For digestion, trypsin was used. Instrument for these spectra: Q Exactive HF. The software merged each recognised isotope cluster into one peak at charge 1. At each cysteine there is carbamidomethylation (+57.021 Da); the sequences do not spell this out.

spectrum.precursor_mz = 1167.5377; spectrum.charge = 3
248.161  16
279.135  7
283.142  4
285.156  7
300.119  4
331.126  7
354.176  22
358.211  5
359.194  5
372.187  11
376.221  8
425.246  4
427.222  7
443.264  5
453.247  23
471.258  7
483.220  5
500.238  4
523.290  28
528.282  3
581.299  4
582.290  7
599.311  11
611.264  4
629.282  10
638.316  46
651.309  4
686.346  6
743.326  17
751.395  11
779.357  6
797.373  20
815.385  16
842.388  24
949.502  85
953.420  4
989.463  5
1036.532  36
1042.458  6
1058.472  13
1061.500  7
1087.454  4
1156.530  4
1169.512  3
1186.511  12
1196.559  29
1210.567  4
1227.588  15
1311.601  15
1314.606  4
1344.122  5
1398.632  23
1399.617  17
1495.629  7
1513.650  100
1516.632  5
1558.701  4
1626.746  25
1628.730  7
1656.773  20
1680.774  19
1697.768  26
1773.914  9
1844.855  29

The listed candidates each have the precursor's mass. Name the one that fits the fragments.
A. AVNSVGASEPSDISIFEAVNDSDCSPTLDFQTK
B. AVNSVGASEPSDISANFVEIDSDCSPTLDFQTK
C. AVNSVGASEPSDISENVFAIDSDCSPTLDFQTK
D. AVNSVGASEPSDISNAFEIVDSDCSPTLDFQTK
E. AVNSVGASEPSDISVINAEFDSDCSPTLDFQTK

(C)

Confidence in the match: confident, 99%
Fragment ions:
248.161: y2
285.156: b3
300.119: int. PSD
331.126: int. SEN
354.176: b4-H2O
358.211: y3-H2O
359.194: y3-NH3
372.187: b4
376.221: y3
427.222: int. PTLD
443.264: a5
453.247: b5-H2O
471.258: b5
500.238: int. PSDIS
523.290: y4
528.282: b6
581.299: b7-H2O
582.290: b7-NH3
599.311: b7
629.282: int. PSDISE
638.316: y5
686.346: b8
751.395: y6
797.373: b9-H2O
815.385: b9
949.502: y8
1036.532: y9
1196.559: y10
1210.567: b13-NH3
1227.588: b13
1311.601: y11
1314.606: b14
1398.632: y12
1399.617: y25-NH3++
1495.629: y13-H2O
1513.650: y13
1626.746: y14
1656.773: b17
1680.774: y15-NH3
1697.768: y15
1844.855: y16